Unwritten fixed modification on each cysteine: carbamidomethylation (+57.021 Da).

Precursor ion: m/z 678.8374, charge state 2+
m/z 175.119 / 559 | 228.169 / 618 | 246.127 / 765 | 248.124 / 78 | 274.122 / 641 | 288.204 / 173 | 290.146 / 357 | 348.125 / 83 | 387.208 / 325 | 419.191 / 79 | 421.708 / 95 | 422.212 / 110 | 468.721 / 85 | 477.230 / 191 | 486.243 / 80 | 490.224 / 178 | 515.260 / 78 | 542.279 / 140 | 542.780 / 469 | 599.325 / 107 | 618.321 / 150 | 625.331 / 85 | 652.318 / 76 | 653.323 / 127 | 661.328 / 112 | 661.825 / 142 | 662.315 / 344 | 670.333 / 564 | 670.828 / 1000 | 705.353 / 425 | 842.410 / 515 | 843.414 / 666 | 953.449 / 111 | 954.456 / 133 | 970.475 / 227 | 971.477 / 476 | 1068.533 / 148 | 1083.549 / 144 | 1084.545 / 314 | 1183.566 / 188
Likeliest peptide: CLLQHSKAEDR
Reliability: 99%
Mods: only the fixed ones | Chemical formula: C55H93N19O19S | Share of listed intensity explained: 52% | Bond coverage: 9 of 10 | Measured neutral mass: 1355.660 Da | Residues whose order the peaks leave open: C1-L2
Matched peaks:
a2 246.127
b2 274.122
precursor-NH3^2+ 670.333
y1 175.119
y7 842.410
y6 705.353
y2 290.146
b3 387.208
y8 970.475
y8-NH3^2+ 477.230
y4 490.224
y5 618.321
y9 1083.549
y9^2+ 542.279
y8-NH3 13C 954.456
y8-NH3 953.449
y7^2+ 421.708
y3 419.191
b4 515.260
b5 652.318

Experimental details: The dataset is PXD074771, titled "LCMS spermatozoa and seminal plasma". The origin of the sample is Equus caballus. Sample conditions: material: seminal plasma. The digesting enzyme was trypsin. Spectra from Q Exactive HF, fragmentation method HCD.